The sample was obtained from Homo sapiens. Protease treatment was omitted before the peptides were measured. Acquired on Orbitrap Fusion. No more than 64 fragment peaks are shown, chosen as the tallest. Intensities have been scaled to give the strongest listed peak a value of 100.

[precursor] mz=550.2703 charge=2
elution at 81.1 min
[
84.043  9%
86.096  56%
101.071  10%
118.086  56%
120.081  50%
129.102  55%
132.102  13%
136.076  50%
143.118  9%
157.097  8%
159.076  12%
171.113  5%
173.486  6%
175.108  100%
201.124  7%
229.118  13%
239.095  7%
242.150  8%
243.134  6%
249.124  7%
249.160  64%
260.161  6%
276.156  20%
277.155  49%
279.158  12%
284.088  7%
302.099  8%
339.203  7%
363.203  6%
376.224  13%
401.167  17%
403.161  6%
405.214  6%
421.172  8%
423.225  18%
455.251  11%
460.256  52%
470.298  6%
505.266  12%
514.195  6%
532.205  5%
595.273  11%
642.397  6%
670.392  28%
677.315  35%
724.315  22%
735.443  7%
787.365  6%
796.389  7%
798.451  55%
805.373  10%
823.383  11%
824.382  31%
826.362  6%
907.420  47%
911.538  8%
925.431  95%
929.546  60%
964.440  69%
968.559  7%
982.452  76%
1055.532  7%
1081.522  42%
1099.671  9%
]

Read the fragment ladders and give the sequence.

With m/z 550.2703 and charge 2+, the precursor has a neutral mass of 1098.526 Da.

y series read C-terminus first; origin at water plus a proton (19.018):
y1 118.086: +99.068 = V
y2 175.108: +57.022 = G
y3 276.156: +101.048 = T
y4 423.225: +147.069 = F
y6 595.273: +172.048 = a gap that fits D + G (order open)
y7 724.315: +129.042 = E
y8 823.383: +99.068 = V
Mass difference, last y ion to MH+: 276.15 = a gap that fits L/I + Y (order open)

From the N-terminus, the b series, with one proton (1.007) as its origin:
b2 277.155: +276.148 = a gap that fits L/I + Y (order open)
b3 376.224: +99.069 = V
b4 505.266: +129.042 = E
b6 677.315: +172.049 = a gap that fits D + G (order open)
b7 824.382: +147.067 = F
b8 925.431: +101.049 = T
b9 982.452: +57.021 = G
From the final b ion to the full peptide (MH+, water subtracted): 99.07 = V

Together the steps give [276.148]VE[172.049]FTGV, with each open stretch written as its mass.

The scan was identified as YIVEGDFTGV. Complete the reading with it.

YI weighs 276.147, for the gap of 276.148.
GD weighs 172.048, for the gap of 172.049.
The whole peptide comes to 1098.523 Da, against 1098.526 measured.

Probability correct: 0.99
Fragment matches:
mz,ion
86.096,L/I immonium
118.086,y1
120.081,F immonium
136.076,Y immonium
157.097,y2-H2O
159.076,int(TG)
175.108,y2
201.124,int(VE-CO)
229.118,int(VE)
249.124,int(FT)
249.160,a2
276.156,y3
277.155,b2
284.088,int(EGD-H2O)
302.099,int(EGD)
376.224,b3
401.167,int(VEGD)
405.214,y4-H2O
421.172,int(GDFT)
423.225,y4
505.266,b4
595.273,y6
677.315,b6
724.315,y7
796.389,a7
805.373,y8-H2O
823.383,y8
824.382,b7
907.420,b8-H2O
925.431,b8
964.440,b9-H2O
982.452,b9